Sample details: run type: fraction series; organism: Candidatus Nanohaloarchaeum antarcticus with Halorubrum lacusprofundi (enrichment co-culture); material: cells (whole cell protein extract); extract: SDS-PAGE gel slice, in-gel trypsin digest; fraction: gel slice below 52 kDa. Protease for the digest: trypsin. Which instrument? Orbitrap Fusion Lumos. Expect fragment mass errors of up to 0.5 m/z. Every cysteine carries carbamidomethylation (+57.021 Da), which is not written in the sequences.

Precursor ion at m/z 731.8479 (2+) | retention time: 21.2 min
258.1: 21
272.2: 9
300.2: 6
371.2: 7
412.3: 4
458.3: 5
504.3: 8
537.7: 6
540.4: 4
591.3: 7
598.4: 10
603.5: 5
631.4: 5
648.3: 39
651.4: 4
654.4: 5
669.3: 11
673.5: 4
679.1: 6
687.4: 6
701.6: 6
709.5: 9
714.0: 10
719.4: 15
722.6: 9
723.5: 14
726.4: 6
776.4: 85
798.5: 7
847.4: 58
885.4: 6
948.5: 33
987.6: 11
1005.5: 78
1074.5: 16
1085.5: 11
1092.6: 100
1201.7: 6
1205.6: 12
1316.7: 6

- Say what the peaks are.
  m/z 258.1: b3
m/z 371.2: b4
m/z 458.3: b5
m/z 504.3: y5
m/z 591.3: y6
m/z 598.4: b7-H2O
m/z 603.5: y14^2
m/z 631.4: y7-NH3
m/z 648.3: y7
m/z 669.3: b8-H2O
m/z 687.4: b8
m/z 719.4: y8
m/z 722.6: p-H2O^2
m/z 726.4: b9-H2O
m/z 776.4: y9
m/z 847.4: y10
m/z 948.5: y11
m/z 1005.5: y12
m/z 1074.5: y13-H2O
m/z 1092.6: y13
m/z 1201.7: b15
m/z 1205.6: y14
m/z 1316.7: y15-H2O

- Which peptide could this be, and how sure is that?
  #1 AGELSGTAGAGSGGQSR (very strong)

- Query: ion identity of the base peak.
  m/z 1092.6 is y13: the last 13 residues (SGTAGAGSGGQSR), charge 1+.

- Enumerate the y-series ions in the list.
  y5, y6, y7, y8, y9, y10, y11, y12, y13 and y14.

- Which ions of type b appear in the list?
  b3, b4, b5, b8 and b15.

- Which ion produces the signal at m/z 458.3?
  For m/z 458.3, the assignment is b5: the first 5 residues (AGELS), charge 1+.